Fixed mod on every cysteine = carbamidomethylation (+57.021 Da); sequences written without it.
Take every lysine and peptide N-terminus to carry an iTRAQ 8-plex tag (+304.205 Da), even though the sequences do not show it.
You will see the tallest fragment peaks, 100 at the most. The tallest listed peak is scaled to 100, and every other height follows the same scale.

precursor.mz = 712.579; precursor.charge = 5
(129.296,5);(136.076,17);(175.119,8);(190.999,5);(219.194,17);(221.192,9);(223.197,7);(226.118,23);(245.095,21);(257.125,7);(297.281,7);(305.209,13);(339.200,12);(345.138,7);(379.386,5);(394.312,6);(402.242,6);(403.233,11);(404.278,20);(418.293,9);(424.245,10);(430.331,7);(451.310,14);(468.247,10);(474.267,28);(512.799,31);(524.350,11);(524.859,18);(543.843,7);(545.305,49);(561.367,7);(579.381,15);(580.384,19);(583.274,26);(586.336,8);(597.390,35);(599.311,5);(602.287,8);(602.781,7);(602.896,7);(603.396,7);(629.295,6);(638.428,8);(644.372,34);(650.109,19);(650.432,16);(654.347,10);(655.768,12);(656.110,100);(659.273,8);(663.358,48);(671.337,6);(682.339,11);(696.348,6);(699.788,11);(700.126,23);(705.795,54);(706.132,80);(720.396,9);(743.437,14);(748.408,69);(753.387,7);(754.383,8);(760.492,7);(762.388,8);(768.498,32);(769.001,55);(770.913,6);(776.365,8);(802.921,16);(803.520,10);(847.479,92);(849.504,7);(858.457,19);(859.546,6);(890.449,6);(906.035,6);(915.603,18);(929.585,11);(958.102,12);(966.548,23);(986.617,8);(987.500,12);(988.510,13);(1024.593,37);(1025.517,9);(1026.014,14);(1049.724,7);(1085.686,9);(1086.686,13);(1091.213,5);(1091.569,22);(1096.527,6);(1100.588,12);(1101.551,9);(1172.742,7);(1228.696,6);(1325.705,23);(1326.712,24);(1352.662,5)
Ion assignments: b6 (847.48), b5 (748.41), y5 (545.31), y12 2+ (663.36), y6 (644.37), y4 (474.27), internal PQLED (583.27), y12 isotope (1326.71), y12 (1325.71), b8 (1091.57), b1 (404.28), y8 (858.46), Imm-Y (136.08), y7 (743.44), y9 isotope (988.51), internal LPQ (339.20), y10 (1100.59), y9 (987.50), internal PQLEDV (682.34), y3 (403.23), y12-H2O 2+ (654.35), internal PQLE (468.25), y1 (175.12), internal NAA (257.13), internal TGAD (345.14)
Possible peptides:
1. VTGADVPM(ox)PYATVLENAALPQLEDVVAAVER, 90%
Modified residues: oxidation on M8
Formula: C150[13C]7H256N39[15N]O51S
Monoisotopic mass: 3557.8594 Da
Cleavages seen: 14 of 30
Protein: Pyruvate dehydrogenase E1 component subunit beta (PTTT1_LOCUS12162, A0A8J9T1Q3)
Measured neutral mass: 3557.859 Da
Order not shown by the fragments: T2-D5, P7-M8, P9-L19, P20-Q21, V29-E30

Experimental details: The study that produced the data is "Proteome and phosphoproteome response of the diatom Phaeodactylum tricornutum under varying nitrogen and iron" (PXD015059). Species sampled: Phaeodactylum tricornutum. Conditions of this sample: material: cells. Cleaved with trypsin. Acquisition was done on LTQ Orbitrap Velos.